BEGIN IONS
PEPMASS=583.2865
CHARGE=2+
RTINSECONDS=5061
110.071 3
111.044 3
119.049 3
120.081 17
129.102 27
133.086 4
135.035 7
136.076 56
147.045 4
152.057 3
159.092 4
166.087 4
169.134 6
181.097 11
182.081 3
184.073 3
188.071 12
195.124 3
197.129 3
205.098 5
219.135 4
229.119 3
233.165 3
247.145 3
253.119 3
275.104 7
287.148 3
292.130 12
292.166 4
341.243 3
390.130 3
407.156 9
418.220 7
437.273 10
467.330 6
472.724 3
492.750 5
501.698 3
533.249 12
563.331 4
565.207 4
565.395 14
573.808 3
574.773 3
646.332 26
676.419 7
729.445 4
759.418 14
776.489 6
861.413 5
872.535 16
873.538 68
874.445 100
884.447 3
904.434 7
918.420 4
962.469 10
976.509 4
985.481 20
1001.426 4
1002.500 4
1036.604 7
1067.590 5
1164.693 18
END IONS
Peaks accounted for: 205.098: y1 +W, 418.220: y3 +RG, 533.249: y4 +D, 646.332: y5 +I, 759.418: y6 +L, 874.445: y7 +D, 1002.500: y8 +Q, 292.130: b2 +YQ, 407.156: b3 +D, 985.481: y8-NH3, 492.750: y8-H2O 2+, 275.104: b2-NH3, 390.130: b3-NH3, 472.724: b8-NH3 2+, 574.773: parent-NH3 2+, 229.119: int(DL), 136.076: immonium Y, 159.092: immonium W
Match: YQDLIDRGW
Certainty: 0.99
Alternative assignments: nothing close
Theoretical neutral mass: 1164.5564 Da
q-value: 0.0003
From protein: Arginyl-tRNA--protein transferase 1 (ATE1, O95260)
Taxon: Homo sapiens
Precursor neutral mass: 1164.558 Da

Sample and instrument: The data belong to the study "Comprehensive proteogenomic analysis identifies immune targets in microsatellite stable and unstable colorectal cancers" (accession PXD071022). Taxonomy: Homo sapiens. Was there a digestion step? No, the peptides were measured without protease treatment. Instrument of acquisition: Orbitrap Ascend.